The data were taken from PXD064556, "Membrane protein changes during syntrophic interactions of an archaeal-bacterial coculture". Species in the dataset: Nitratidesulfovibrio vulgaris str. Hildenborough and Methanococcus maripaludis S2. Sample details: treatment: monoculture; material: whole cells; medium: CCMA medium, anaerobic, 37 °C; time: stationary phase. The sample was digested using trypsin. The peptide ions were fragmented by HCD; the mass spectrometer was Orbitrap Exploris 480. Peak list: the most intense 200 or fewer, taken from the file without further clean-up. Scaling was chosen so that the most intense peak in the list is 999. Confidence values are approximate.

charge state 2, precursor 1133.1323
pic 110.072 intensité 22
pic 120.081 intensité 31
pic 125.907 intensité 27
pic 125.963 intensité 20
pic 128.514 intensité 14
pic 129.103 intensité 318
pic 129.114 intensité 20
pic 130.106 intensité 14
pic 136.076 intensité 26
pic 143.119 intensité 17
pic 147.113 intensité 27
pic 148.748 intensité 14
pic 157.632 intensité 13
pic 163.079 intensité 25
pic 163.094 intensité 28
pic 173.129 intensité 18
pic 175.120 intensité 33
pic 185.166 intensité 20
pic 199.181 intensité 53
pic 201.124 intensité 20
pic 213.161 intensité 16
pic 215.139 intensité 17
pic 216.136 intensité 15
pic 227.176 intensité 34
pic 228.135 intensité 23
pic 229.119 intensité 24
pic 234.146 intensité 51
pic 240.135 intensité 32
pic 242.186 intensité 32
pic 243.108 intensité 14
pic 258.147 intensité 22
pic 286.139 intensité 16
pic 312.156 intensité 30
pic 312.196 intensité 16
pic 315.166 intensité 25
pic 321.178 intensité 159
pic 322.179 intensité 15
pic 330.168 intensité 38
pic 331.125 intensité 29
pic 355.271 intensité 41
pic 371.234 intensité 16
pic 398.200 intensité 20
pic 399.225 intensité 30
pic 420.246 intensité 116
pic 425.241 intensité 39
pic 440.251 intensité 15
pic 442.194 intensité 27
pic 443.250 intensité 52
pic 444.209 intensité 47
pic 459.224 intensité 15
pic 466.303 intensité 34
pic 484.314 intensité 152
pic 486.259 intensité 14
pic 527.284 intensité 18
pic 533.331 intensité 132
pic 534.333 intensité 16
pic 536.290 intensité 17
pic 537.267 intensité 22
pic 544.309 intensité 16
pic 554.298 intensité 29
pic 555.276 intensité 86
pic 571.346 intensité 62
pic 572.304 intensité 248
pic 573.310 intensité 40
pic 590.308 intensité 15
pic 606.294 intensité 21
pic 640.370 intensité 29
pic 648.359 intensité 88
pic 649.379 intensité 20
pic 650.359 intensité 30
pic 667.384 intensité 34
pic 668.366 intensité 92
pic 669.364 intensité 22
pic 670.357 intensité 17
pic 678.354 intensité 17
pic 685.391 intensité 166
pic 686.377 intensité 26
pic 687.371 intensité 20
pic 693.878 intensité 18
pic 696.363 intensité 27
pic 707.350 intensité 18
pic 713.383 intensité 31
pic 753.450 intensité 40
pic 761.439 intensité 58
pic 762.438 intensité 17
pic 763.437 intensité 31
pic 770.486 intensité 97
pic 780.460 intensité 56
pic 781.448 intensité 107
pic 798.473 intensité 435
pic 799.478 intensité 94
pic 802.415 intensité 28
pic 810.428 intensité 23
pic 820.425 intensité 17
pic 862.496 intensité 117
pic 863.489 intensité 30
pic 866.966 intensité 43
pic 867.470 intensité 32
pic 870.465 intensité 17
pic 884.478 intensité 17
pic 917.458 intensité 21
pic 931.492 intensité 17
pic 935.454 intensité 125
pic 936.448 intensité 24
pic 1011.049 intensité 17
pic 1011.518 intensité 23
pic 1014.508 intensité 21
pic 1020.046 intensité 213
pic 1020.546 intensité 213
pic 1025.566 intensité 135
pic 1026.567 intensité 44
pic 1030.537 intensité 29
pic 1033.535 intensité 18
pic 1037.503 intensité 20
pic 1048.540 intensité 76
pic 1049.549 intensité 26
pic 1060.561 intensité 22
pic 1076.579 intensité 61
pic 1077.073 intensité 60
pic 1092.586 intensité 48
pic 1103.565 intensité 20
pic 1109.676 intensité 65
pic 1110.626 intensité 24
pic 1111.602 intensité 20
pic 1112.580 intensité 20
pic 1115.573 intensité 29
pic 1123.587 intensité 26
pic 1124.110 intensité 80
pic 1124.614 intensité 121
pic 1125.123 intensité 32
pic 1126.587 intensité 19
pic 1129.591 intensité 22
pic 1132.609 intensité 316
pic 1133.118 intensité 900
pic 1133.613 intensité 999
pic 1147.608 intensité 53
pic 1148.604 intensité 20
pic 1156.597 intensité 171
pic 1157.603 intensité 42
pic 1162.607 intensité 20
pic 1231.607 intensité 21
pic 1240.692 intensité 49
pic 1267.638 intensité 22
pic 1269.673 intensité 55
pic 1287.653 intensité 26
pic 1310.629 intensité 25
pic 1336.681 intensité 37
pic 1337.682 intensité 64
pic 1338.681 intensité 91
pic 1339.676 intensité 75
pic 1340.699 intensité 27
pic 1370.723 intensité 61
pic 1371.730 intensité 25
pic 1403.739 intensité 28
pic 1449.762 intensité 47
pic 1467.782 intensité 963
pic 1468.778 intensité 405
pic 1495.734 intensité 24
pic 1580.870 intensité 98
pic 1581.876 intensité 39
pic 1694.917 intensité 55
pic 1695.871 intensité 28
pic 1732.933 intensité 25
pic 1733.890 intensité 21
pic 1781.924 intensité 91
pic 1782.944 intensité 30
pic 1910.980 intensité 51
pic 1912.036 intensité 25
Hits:
- ILKESNLPTLMYTLDIVSSK | 0.99
Mods: none; Molecular formula: C102H173N23O32S; Calculated monoisotopic mass: 2264.2338 Da; Precursor mass error: +7.2 ppm; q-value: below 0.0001; Neutral mass: 2264.250 Da; Order not shown by the fragments: none
Fragment ions: 147.11 [y1 +K]; 234.15 [y2 +S]; 321.18 [y3 +S]; 420.25 [y4 +V]; 533.33 [y5 +I]; 648.36 [y6 +D]; 761.44 [y7 +L]; 862.50 [y8 +T]; 1025.57 [y9 +Y]; 1156.60 [y10 +M]; 1269.67 [y11 +L]; 1370.72 [y12 +T]; 1467.78 [y13 +P]; 1580.87 [y14 +L]; 1694.92 [y15 +N]; 1781.92 [y16 +S]; 1910.98 [y17 +E]; 1020.05 [y18²⁺ +K]; 1076.58 [y19²⁺ +L]; 227.18 [b2 +IL]; 355.27 [b3 +K]; 484.31 [b4 +E]; 571.35 [b5 +S]; 685.39 [b6 +N]; 798.47 [b7 +L]; 1109.68 [b10 +PTL]; 1240.69 [b11 +M]; 1732.93 [b15]; 866.97 [b15²⁺]; 129.10 [y1-H2O]; 216.14 [y2-H2O]; 1449.76 [y13-H2O]; 1011.05 [y18-H2O²⁺]; 1011.52 [y18-NH3²⁺]; 466.30 [b4-H2O]; 667.38 [b6-H2O]; 668.37 [b6-NH3]; 780.46 [b7-H2O]; 781.45 [b7-NH3]; 693.88 [b12-NH3²⁺]; 199.18 [a2]; 1124.11 [prec-H2O²⁺]; 1124.61 [prec-NH3²⁺]; 185.17 [int(IV-CO)]; 201.12 [int(LD-CO)]; 213.16 [int(IV)]; 215.14 [int(TL)]; 228.14 [int(NL)]; 229.12 [int(LD)]; 240.14 [int(KE-H2O)]; 242.19 [int(LK)]; 258.15 [int(KE)]; 312.16 [int(TLD-H2O)]; 315.17 [int(SNL)]; 330.17 [int(TLD)]; 331.13 [int(ESN)]; 443.25 [int(TLDI)]; 444.21 [int(ESNL)]; 459.22 [int(KESN)]; 606.29 [int(PTLMY)]; 707.35 [int(PTLMYT)]; 136.08 [immonium Y]; 130.11 [y1-H2O isotope]; 322.18 [y3 isotope]; 534.33 [y5 isotope]; 669.36 [b6-NH3 isotope]; 762.44 [y7 isotope]; 799.48 [b7 isotope]; 867.47 [b15²⁺ isotope]; 1020.55 [y18²⁺ isotope]; 1026.57 [y9 isotope]; 1077.07 [y19²⁺ isotope]; 1125.12 [prec-NH3²⁺ isotope]; 1157.60 [y10 isotope]; 1371.73 [y12 isotope]; 1468.78 [y13 isotope]; 1581.88 [y14 isotope]